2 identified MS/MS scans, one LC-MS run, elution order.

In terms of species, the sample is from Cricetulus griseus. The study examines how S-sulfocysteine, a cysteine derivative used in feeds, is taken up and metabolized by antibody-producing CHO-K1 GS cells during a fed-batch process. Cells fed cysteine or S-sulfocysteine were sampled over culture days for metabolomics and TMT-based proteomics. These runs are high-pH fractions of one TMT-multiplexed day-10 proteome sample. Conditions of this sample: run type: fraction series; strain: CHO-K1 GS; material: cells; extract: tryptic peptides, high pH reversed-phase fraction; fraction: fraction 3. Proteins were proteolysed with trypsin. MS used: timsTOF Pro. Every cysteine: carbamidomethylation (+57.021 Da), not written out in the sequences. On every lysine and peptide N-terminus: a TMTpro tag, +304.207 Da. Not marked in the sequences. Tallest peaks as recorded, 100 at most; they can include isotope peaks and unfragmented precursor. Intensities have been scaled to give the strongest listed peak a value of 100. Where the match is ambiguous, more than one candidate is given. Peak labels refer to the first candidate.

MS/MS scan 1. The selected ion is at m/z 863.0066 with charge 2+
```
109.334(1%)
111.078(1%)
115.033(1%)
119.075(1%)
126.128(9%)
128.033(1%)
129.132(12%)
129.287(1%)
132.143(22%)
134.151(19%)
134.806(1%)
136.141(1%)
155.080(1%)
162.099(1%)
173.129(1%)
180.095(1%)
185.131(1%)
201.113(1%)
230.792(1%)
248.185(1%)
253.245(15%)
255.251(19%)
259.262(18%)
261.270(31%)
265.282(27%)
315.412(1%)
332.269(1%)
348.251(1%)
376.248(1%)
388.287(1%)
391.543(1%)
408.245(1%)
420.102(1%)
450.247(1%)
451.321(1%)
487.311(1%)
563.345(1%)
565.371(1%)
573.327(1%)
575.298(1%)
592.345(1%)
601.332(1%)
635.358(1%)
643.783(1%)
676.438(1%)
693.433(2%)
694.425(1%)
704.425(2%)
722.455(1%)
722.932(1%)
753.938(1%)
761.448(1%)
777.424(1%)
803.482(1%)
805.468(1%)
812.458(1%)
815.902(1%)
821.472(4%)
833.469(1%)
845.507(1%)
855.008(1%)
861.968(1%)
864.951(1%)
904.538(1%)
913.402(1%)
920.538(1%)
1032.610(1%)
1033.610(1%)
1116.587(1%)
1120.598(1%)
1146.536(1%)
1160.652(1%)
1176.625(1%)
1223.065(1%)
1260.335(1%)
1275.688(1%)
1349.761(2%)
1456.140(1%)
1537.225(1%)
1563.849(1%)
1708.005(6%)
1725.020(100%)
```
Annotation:
451.321  y1 +K
565.371  y2 +N
693.433  y3 +Q
821.472  y4 +Q
920.538  y5 +V
1349.761  y9
376.248  b1 +A
704.425  b4 +SQL
805.468  b5 +T
904.538  b6 +V
1032.610  b7 +Q
1160.652  b8 +Q
573.327  b3-18
348.251  a1
563.345  a3
126.128  tag reporter
129.132  tag reporter
132.143  tag reporter
134.151  tag reporter
Call: ASQLTVQQNK (high)
Precursor error: -5.3 ppm
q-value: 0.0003
Precursor neutral mass: 1723.999 Da

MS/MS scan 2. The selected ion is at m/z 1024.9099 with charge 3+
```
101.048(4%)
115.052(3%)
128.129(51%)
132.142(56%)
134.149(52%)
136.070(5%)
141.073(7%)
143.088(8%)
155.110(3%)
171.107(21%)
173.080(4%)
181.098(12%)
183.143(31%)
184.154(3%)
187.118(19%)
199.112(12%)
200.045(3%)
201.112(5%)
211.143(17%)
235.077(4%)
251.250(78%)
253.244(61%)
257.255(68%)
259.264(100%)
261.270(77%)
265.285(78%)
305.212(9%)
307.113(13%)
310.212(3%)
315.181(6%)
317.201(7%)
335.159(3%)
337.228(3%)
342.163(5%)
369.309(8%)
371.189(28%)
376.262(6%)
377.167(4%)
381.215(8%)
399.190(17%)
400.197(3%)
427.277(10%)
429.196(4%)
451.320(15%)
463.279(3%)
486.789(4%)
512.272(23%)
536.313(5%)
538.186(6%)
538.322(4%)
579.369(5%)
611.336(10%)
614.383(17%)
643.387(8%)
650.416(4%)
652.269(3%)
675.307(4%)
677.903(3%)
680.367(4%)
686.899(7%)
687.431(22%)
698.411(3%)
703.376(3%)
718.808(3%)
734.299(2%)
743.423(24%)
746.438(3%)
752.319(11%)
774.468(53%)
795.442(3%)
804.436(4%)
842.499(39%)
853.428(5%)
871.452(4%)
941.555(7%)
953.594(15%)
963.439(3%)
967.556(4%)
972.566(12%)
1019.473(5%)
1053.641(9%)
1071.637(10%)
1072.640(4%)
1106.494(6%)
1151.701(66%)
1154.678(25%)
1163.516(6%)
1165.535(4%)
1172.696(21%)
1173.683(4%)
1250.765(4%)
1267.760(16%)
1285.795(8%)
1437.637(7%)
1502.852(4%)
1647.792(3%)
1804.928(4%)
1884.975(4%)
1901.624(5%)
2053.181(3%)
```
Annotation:
451.320  y1 +K
614.383  y2 +Y
743.423  y3 +E
842.499  y4 +V
941.555  y5 +V
1151.701  y7 +PL
1250.765  y8 +V
687.431  b4
774.468  b5 +S
972.566  b7 +PT
1071.637  b8 +V
1172.696  b9 +T
1053.641  b8-18
1154.678  b9-18
1267.760  b10-18
1804.928  b15-18
310.212  VPL internal
538.322  PLVVE internal
305.212  intact tag
128.129  tag reporter
132.142  tag reporter
134.149  tag reporter
1072.640  b8 isotope
Call: ATPLSPTVTLSM[+15.9949]STDVPLVVEYK (very high)
Precursor error: +3.8 ppm
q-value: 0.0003
Precursor neutral mass: 3071.708 Da